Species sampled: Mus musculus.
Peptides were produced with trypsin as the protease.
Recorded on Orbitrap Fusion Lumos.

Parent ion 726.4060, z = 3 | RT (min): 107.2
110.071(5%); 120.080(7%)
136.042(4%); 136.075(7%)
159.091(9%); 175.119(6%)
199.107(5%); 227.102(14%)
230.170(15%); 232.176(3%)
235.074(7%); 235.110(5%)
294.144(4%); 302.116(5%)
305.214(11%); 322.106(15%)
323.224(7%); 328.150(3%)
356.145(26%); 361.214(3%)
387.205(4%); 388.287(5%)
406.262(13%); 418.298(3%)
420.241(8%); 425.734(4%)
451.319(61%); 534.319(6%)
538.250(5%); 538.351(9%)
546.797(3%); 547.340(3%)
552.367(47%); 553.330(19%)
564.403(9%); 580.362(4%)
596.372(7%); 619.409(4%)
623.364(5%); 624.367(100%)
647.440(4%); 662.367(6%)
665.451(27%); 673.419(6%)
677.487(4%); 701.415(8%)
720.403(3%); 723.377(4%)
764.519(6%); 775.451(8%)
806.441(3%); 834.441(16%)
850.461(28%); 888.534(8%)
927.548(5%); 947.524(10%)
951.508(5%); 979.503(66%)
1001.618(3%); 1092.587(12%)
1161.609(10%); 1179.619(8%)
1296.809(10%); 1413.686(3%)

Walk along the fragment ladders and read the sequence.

For precursor m/z 726.4060 and charge 3+: neutral mass 2176.196 Da.

y series, reading in from the C-terminus, initial value water plus a proton (19.018):
y1 451.319: +432.301 = K(+304.21)
y2 552.367: +101.048 = T
y3 665.451: +113.084 = L/I
y4 764.519: +99.068 = V
y5 927.548: +163.029 = M(+31.99)
Beyond the last y ion, up to the whole peptide (MH+): 1249.66 = a gap, not read here

Start at 1.007 (a proton) and follow the b series from the N-terminus:
b1 406.262: +405.255 = T with the terminal +304.21
b2 553.330: +147.068 = F
b3 624.367: +71.037 = A
b5 850.461: +226.094 = a gap (could be E + P, in either order)
b6 979.503: +129.042 = E
b7 1092.587: +113.084 = L/I
b8 1179.619: +87.032 = S
b10 1413.686: +234.067 = a gap (could be M(+15.99) + S, in either order)

Between the cleavages of b 1179.619 and y 927.548, by the precursor mass: 71.04 = A

Sequence with mass gaps: [TMTpro]-TFA<226.094>ELSAM[Dioxidation]VLTK[TMTpro]. L stands for leucine or isoleucine, which have the same mass.

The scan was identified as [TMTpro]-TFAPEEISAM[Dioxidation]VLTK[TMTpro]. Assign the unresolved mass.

Gap 226.094 -> PE (226.095)
Total: 2176.195 Da calculated, 2176.196 Da from the precursor.

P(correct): 0.90
Matched peaks: 120.08 Imm-F | 199.11 int(PE-28) | 227.10 int(PE) | 235.07 int(AM[Dioxidation]) | 305.21 tag ion | 322.11 int(SAM[Dioxidation]) | 356.15 int(PEE) | 406.26 b1 | 451.32 y1 | 552.37 y2 | 553.33 b2 | 596.37 a3 | 624.37 b3 | 647.44 y3-18 | 665.45 y3 | 720.40 precursor-18^3+ | 764.52 y4 | 850.46 b5 | 927.55 y5 | 951.51 a6 | 979.50 b6 | 1092.59 b7 | 1161.61 b8-18 | 1179.62 b8 | 1413.69 b10